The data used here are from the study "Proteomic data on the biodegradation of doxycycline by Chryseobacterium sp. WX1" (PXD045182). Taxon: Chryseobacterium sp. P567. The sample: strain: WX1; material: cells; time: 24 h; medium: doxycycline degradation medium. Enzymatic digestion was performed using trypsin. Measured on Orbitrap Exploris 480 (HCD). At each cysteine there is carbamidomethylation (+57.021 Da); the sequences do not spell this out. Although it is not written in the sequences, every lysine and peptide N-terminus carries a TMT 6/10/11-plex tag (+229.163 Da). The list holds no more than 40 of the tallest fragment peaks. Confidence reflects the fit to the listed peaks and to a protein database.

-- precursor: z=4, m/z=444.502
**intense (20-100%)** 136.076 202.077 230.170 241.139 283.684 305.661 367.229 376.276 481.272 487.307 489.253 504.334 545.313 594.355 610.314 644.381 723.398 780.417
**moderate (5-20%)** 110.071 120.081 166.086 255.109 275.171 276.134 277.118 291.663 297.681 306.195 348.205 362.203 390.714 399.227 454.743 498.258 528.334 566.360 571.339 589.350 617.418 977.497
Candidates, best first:
1. HNEIGQSYLQK (0.99)
Elemental formula: C73[13C]8H129N19[15N]2O23
Intensity explained: 66%
Bonds covered: 10 of 10
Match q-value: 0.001
Observed mass: 1773.979 Da
Residues whose order the peaks leave open: none
Ion assignments: 110.071 [immonium H], 136.076 [immonium Y], 230.170 [intact tag], 241.139 [b2++], 305.661 [b3++], 362.203 [b4++], 367.229 [b1], 376.276 [y1], 390.714 [b5++], 454.743 [b6++], 481.272 [b2], 487.307 [y2-NH3], 489.253 [b7-H2O++], 498.258 [b7++], 504.334 [y2], 610.314 [b3], 617.418 [y3], 723.398 [b4], 780.417 [b5], 977.497 [b7-H2O]